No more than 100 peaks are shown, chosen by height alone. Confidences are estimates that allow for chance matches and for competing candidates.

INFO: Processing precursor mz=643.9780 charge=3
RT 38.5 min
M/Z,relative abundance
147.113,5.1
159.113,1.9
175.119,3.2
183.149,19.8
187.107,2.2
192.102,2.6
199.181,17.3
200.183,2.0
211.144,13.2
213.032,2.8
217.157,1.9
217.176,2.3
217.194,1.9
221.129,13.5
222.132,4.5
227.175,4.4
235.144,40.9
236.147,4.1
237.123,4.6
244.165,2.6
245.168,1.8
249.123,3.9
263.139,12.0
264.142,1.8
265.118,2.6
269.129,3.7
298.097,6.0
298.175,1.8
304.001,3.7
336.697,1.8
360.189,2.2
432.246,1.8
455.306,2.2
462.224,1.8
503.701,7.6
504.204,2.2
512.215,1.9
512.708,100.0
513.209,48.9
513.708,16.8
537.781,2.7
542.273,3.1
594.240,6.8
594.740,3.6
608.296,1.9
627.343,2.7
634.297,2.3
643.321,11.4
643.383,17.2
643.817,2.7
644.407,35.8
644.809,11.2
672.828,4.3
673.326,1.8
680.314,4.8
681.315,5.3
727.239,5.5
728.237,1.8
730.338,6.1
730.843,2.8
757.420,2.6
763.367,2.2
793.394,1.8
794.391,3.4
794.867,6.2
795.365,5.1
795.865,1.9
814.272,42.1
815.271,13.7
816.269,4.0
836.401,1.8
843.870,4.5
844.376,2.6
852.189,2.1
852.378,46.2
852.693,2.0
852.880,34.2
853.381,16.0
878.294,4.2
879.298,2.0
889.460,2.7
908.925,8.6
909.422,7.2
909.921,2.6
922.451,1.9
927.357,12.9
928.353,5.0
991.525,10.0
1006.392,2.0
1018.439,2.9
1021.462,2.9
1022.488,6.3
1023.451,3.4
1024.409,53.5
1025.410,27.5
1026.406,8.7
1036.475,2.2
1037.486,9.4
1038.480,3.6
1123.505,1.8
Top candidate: IIDEDEEVEADRNINR, probability 0.99
Molecular formula: C78H128N24O33
Theoretical neutral mass: 1928.9076 Da
Bonds covered: 8 of 15
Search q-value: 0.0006
Observed mass: 1928.912 Da
Marked peaks:
m/z 175.119: y1
m/z 199.181: a2
m/z 200.183: a2 M+1
m/z 227.175: b2
m/z 336.697: y5 2+
m/z 608.296: y10 2+
m/z 672.828: y11 2+
m/z 673.326: y11 2+ M+1
m/z 730.338: y12 2+
m/z 730.843: y12 2+ M+1
m/z 794.867: y13 2+
m/z 795.365: y13 2+ M+1
m/z 795.865: y13 2+ M+2
m/z 843.870: y14-NH3 2+
m/z 844.376: y14-NH3 2+ M+1
m/z 852.378: y14 2+
m/z 852.880: y14 2+ M+1
m/z 853.381: y14 2+ M+2
m/z 908.925: y15 2+
m/z 909.422: y15 2+ M+1
m/z 909.921: y15 2+ M+2

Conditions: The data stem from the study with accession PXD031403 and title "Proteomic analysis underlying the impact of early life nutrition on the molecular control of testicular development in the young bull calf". The sample was obtained from Bos taurus. Sample conditions: material: testes parenchyma. The protein sample was treated with trypsin for digestion. Recorded with HCD fragmentation (instrument: Q Exactive).